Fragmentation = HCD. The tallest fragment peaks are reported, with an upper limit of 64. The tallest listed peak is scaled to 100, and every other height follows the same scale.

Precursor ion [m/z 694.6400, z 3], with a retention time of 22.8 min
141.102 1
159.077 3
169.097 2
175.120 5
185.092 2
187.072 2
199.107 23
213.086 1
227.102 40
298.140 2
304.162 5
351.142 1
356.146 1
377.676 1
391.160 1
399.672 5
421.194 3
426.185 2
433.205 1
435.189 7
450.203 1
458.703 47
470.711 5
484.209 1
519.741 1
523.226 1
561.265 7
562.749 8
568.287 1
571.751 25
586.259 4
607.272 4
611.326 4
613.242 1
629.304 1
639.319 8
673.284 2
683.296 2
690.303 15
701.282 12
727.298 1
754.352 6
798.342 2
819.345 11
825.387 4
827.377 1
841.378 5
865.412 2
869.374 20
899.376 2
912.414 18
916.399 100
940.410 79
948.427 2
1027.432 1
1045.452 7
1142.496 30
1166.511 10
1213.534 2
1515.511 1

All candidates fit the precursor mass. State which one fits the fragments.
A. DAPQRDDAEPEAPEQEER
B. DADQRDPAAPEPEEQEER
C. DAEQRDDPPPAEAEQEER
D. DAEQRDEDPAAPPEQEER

DADQRDPAAPEPEEQEER (B). b and y ions matched to peaks: 14 for A, 26 for B, 7 for C and 7 for D.

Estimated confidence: confident, 99%
Assignments:
y1: 175.120
y2: 304.162
y3: 433.205
y4: 561.265
y5: 690.303
y6: 819.345
y7: 916.399
y7 2+: 458.703
y8: 1045.452
y8 2+: 523.226
y9: 1142.496
y9 2+: 571.751
y10: 1213.534
y10 2+: 607.272
y16 2+: 948.427
b2: 187.072
b5: 586.259
b6: 701.282
b6 2+: 351.142
b7: 798.342
b7 2+: 399.672
b8: 869.374
b8 2+: 435.189
b9: 940.410
b9 2+: 470.711
b11: 1166.511
y5-NH3: 673.284
y7-NH3: 899.376
y8-H2O: 1027.432
y9-H2O 2+: 562.749
b7-NH3 2+: 391.160
b8-H2O 2+: 426.185
a2: 159.077
a8: 841.378
a9: 912.414
int(PA-CO): 141.102
int(PA): 169.097
int(DP-CO): 185.092
int(PE-CO): 199.107
int(DP): 213.086
int(PE): 227.102
int(APE): 298.140
int(EPE): 356.146